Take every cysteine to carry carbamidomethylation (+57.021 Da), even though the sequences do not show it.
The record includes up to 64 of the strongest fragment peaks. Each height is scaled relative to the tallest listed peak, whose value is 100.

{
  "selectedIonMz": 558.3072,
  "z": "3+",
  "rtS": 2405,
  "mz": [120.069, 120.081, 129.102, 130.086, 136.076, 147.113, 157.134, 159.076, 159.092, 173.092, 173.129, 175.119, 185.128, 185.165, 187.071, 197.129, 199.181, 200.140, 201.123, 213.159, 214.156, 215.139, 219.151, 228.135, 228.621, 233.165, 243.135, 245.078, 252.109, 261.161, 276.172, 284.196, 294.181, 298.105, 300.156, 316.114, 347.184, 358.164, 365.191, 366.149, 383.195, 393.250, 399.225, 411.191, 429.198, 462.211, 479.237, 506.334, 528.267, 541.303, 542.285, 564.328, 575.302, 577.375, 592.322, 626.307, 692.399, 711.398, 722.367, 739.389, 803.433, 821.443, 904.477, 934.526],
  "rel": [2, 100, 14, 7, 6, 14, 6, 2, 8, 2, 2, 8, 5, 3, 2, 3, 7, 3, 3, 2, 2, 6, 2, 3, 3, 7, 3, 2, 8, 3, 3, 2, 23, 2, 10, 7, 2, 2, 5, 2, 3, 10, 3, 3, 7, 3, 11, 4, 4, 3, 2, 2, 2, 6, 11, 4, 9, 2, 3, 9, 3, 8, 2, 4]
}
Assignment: LNHNLFLEDALVFK
ID confidence: 99%
PTMs: none
Intensity explained: 84%
Bond coverage: 12 of 13
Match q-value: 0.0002
Residues whose order the peaks leave open: L1-N2
Fragment annotation:
147.113,y1
294.181,y2
393.250,y3
197.129,y3++
506.334,y4
577.375,y5
692.399,y6
821.443,y7
934.526,y8
541.303,y9++
228.135,b2
365.191,b3
479.237,b4
592.322,b5
739.389,b6
129.102,y1-H2O
130.086,y1-NH3
276.172,y2-H2O
803.433,y7-H2O
347.184,b3-H2O
462.211,b4-NH3
722.367,b6-NH3
200.140,a2
564.328,a5
711.398,a6
157.134,internal AL-CO
159.076,internal DA-CO
185.128,internal AL
185.165,internal LV-CO
187.071,internal DA
213.159,internal LV
215.139,internal LE-CO
233.165,internal LF-CO
243.135,internal LE
245.078,internal ED
252.109,internal NH
261.161,internal LF
284.196,internal ALV
298.105,internal EDA-H2O
300.156,internal DAL
316.114,internal EDA
358.164,internal LED
399.225,internal DALV
429.198,internal LEDA
120.081,imm F

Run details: Digested with trypsin. Instrument = Q Exactive HF; fragmentation = HCD.